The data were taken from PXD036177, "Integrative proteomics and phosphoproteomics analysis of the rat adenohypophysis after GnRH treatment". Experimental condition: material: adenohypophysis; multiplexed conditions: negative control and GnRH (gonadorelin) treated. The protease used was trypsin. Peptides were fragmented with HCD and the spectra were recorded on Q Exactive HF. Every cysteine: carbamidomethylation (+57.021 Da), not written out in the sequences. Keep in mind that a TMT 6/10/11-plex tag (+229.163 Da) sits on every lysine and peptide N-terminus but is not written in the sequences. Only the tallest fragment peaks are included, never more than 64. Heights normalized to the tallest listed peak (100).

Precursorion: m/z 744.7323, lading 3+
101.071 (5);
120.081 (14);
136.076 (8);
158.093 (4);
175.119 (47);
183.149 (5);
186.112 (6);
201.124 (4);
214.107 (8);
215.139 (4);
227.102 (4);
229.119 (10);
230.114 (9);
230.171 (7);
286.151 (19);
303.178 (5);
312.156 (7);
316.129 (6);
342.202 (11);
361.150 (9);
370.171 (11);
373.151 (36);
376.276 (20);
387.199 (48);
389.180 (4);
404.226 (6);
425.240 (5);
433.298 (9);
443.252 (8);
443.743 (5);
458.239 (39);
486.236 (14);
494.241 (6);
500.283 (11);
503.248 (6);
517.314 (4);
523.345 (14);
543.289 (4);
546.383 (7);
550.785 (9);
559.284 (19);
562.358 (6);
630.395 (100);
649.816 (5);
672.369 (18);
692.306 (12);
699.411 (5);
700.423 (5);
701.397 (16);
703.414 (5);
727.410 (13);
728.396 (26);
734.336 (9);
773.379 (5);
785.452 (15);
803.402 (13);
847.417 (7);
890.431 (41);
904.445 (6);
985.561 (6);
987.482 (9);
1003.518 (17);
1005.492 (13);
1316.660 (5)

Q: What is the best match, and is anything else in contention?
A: {"QTCDLGTLESLLLTAPDR": "almost certain"}

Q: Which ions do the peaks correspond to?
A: 175.12 y1, 387.20 y3, 458.24 y4, 559.28 y5, 672.37 y6, 785.45 y7, 985.56 y9, 734.34 b4, 847.42 b5, 904.45 b6, 1005.49 b7, 158.09 y1-NH3, 370.17 y3-NH3, 987.48 b7-H2O, 443.25 LESL internal, 101.07 immonium Q, 230.17 cleaved tag

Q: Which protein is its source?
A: UDP-glucose:glycoprotein glucosyltransferase 1 (Uggt1, Q9JLA3), residues 157 to 174 (shared; other genes: 1).

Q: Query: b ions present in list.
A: b4, b5, b6 and b7.

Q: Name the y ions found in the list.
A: y1, y3, y4, y5, y6, y7 and y9.